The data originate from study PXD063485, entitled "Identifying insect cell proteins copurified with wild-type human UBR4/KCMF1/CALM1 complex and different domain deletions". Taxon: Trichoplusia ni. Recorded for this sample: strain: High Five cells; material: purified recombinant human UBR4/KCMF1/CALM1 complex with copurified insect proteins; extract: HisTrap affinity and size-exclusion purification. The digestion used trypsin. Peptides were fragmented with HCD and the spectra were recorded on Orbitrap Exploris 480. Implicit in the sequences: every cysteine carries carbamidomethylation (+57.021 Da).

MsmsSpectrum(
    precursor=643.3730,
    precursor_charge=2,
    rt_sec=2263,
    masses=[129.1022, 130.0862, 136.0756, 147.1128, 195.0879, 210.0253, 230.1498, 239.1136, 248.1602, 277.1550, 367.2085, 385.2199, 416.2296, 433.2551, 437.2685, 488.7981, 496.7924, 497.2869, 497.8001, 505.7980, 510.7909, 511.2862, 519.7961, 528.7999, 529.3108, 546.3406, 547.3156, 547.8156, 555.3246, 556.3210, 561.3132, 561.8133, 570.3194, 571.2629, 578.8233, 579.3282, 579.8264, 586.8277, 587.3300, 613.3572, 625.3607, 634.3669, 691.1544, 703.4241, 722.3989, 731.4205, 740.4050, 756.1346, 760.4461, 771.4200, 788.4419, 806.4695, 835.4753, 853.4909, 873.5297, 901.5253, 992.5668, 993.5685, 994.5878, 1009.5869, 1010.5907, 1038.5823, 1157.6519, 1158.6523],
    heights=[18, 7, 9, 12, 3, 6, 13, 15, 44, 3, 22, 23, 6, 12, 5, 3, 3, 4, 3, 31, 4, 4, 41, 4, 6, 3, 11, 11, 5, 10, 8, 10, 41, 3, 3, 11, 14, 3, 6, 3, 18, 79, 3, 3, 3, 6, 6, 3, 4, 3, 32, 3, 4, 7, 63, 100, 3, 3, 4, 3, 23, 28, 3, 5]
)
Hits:
  IYRIGQGIHTK | 99%
Mods: none; Molecular formula: C58H96N18O15; Calculated mass: 1284.7303 Da; Share of listed intensity explained: 80%; Backbone bonds with an ion: 9 of 10; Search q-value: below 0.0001; Species: Trichoplusia ni; Precursor neutral mass: 1284.731 Da; Order not shown by the fragments: G5-Q6
Ions assigned:
- b(8), 901.53
- prec-H2O(2+), 634.37
- a(8), 873.53
- y(2), 248.16
- b(9)(2+), 519.80
- b(10)(2+), 570.32
- b(7), 788.44
- b(9), 1038.58
- y(3), 385.22
- a(9), 1010.59
- y(3)-H2O, 367.21
- y(1)-H2O, 129.10
- internal HT, 239.11
- y(2)-H2O, 230.15
- y(1), 147.11
- b(3), 433.26
- b(10)-H2O(2+) iso1, 561.81
- immonium Y, 136.08
- b(10)-H2O(2+), 561.31
- y(8), 853.49
- y(1)-NH3, 130.09
- b(6), 731.42
- b(3)-NH3, 416.23
- b(4)-NH3, 529.31
- y(7), 740.41
- y(5), 555.32
- a(7), 760.45
- b(9)-NH3(2+), 511.29
- b(9)-H2O(2+), 510.79
- y(8)-H2O, 835.48
- y(9), 1009.59
- b(4), 546.34
- y(9)-NH3 iso1, 993.57
- y(10)(2+), 586.83
- a(6), 703.42
- y(7)-H2O, 722.40
- b(2), 277.16
- b(7)-NH3, 771.42
- y(9)-NH3, 992.57